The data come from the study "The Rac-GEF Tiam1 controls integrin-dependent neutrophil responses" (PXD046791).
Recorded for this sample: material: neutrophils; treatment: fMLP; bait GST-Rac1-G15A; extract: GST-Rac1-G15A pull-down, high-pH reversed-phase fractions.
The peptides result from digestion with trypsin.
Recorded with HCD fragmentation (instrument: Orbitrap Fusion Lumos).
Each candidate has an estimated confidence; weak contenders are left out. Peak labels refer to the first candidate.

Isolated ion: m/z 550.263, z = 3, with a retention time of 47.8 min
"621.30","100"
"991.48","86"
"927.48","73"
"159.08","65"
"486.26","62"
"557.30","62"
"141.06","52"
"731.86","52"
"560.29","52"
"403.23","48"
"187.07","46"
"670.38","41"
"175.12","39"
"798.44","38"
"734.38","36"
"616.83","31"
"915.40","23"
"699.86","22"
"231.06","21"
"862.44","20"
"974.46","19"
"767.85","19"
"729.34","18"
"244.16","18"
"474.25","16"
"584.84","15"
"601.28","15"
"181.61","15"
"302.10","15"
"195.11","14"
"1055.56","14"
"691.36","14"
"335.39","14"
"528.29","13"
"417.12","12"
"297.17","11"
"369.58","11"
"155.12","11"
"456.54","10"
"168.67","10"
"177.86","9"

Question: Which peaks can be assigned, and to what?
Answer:
- y1, 175.12
- y3, 403.23
- y5, 621.30
- y6, 734.38
- y7, 862.44
- y8, 991.48
- y9(2+), 560.29
- y10(2+), 616.83
- y12(2+), 731.86
- b2, 187.07
- b3, 302.10
- b4, 417.12
- b8, 915.40
- y4-CH4SO, 486.26
- y5-CH4SO, 557.30
- y6-CH4SO, 670.38
- y7-CH4SO, 798.44
- y8-CH4SO, 927.48
- y9-CH4SO(2+), 528.29
- y10-CH4SO(2+), 584.84
- y12-CH4SO(2+), 699.86
- a2, 159.08
- int DD, 231.06

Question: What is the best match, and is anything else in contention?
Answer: GQ(+0.98)DDLKEQLAM(+15.99)VER
Reliability: very strong

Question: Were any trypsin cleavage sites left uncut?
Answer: Number missed: 1, directly after K6.

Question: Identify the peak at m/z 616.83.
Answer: m/z: 616.83 | Ion: y10(2+) | Description: the last 10 residues (LKEQLAMVER), charge 2+

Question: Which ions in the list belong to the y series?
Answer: y1, y3, y5, y6, y7, y8, y9, y10 and y12.